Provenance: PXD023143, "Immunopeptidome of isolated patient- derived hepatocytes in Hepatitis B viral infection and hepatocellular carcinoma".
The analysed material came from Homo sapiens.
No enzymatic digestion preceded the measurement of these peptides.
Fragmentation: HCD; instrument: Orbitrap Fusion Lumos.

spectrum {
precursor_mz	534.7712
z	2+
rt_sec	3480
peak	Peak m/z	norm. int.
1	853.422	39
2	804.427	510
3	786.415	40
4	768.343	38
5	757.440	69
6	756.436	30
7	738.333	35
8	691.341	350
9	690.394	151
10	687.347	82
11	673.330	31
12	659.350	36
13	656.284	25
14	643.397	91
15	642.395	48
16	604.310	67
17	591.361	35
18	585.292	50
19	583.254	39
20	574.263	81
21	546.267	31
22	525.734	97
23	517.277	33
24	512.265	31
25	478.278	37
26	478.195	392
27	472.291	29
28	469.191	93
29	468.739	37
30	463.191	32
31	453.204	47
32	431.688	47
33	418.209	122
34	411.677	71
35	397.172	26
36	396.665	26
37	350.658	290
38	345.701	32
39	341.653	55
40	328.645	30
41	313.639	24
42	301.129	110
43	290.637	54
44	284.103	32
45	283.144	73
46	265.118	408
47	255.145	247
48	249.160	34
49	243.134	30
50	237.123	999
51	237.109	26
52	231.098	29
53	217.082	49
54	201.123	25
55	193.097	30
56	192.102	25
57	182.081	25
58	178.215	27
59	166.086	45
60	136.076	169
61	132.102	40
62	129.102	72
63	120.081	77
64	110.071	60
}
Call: TYISSVYHV [near certain, 99%]
PTMs: none; Chemical formula: C50H73N11O15; Theoretical neutral mass: 1067.5288 Da; Mass error: -0.9 ppm; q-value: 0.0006; Source protein: Sodium-dependent phosphate transport protein 4 (SLC17A3, O00476); Protein positions: 241-249; Neutral mass: 1067.528 Da; Order not fixed by the main ion series: T1-Y2, H8-V9
Explained peaks: y2 = 255.145 | y3 = 418.209 | y4 = 517.277 | y5 = 604.310 | y6 = 691.341 | y7 = 804.427 | b2 = 265.118 | y6-H2O = 673.330 | y7-H2O = 786.415 | a2 = 237.123 | int IS = 201.123 | int YH = 301.129 | immonium H = 110.071 | immonium Y = 136.076